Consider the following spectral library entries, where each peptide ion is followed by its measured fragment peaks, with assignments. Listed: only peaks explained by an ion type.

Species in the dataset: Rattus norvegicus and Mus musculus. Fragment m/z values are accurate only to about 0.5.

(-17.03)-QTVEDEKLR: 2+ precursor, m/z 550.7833
175.0[31] [y1],
288.2[36] [y2],
395.4[28] [y6++],
416.4[34] [y3],
441.0[14] [b4],
541.6[17] [prec-H2O++],
545.2[61] [y4],
660.3[100] [y5],
661.3[24] [y5 isotope],
772.3[27] [y6-NH3],
789.2[90] [y6],
790.4[55] [y6 isotope]
Estimated probability: 99%